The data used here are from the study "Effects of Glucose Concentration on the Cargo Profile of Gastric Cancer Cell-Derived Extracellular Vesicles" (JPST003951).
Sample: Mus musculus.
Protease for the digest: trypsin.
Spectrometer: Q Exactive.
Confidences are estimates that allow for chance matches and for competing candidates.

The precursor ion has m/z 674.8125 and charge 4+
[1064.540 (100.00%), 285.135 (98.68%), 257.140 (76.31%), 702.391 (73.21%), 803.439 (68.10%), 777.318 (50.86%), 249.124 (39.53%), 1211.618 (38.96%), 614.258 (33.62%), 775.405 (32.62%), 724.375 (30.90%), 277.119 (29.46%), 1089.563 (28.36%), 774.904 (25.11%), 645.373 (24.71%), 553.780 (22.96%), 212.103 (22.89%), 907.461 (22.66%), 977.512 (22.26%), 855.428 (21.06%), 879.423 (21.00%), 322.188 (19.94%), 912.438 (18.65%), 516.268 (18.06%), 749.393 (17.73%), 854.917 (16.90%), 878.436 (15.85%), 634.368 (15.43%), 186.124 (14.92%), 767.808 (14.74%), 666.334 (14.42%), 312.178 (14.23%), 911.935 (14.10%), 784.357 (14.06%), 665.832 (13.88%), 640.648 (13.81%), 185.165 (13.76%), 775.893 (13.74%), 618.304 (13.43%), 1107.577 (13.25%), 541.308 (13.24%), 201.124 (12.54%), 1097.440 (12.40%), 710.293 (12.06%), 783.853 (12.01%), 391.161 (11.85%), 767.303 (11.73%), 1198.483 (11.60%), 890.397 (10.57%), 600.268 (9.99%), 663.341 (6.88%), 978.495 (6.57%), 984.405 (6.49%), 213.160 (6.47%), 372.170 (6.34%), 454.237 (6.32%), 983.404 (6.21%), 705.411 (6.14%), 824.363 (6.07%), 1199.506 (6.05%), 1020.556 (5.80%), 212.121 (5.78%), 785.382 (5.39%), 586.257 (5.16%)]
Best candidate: HFEEAYPNC(cam)TVLEARPC(cam)YNVAR
Confidence in the match: 0.90
Elemental formula: C117H174N34O36S2
Monoisotopic mass: 2695.2271 Da
Precursor mass error: -2.3 ppm
Share of listed intensity explained: 36%
Bonds covered: 10 of 21
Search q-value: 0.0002
Protein: Mechanosensitive cation channel TMEM63B (Tmem63b, Q3TWI9)
Residues: 259-280
Protein's organism: Mus musculus
Residues the ladder does not order: H1-F2, E3-A5, V11-L12, A14-R15, P16-R22
Peak labels:
- a2, 257.140
- b2, 285.135
- y9++, 553.780
- b5, 614.258
- y10++, 618.304
- y16+++, 640.648
- y11-H2O++, 665.832
- y11-NH3++, 666.334
- y12++, 724.375
- y13++, 774.904
- y13++ iso1, 775.405
- b6, 777.318
- y14++, 854.917
- y7, 879.423
- y15++, 911.935
- y15++ iso1, 912.438